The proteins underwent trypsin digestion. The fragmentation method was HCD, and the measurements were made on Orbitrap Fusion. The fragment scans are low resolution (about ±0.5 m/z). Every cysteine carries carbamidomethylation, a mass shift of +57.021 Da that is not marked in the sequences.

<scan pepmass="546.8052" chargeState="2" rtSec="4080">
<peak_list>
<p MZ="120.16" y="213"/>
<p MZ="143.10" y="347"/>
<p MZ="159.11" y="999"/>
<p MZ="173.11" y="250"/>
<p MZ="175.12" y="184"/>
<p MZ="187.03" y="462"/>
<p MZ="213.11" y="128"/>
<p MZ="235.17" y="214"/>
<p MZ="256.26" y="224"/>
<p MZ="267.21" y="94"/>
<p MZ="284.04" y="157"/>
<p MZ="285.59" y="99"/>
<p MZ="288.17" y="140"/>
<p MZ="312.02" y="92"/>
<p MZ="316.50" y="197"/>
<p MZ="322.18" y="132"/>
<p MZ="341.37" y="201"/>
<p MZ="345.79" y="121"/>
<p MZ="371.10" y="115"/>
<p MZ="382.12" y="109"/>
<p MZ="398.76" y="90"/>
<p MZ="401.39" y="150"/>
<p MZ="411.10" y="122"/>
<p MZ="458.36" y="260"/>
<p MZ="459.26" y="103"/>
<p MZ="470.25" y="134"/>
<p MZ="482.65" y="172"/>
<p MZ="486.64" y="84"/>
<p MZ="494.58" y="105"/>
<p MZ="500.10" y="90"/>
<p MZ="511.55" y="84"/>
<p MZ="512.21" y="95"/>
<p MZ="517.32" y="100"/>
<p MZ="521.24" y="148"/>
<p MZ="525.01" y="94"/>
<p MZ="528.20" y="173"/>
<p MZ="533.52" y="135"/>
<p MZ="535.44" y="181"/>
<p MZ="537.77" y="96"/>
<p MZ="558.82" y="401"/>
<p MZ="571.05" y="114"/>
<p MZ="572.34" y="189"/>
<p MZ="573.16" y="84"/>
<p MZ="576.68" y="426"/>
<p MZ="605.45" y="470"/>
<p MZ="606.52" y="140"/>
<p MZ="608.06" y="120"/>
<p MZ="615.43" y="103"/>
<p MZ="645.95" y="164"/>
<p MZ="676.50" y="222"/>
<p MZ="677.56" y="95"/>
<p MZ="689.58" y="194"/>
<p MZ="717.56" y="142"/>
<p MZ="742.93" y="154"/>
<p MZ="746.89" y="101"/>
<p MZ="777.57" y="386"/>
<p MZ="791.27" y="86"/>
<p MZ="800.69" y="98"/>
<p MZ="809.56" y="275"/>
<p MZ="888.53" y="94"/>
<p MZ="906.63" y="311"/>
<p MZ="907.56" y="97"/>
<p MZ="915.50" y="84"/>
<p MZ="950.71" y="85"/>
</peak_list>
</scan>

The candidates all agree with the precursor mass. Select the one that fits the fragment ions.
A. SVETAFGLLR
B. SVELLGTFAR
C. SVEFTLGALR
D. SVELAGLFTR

Result: A, SVETAFGLLR. The counts of b and y ions that match are 10 for A, 6 for B, 7 for C and 6 for D.

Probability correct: 99%
Matched peaks: 175.12: y1, 401.39: y3, 458.36: y4, 605.45: y5, 676.50: y6, 777.57: y7, 906.63: y8, 187.03: b2, 888.53: y8-18, 470.25: b5-18, 159.11: a2, 288.17: a3 or y2, 537.77: precursor-18^2, 120.16: Imm-F, 459.26: y4 M+1, 606.52: y5 M+1, 677.56: y6 M+1, 907.56: y8 M+1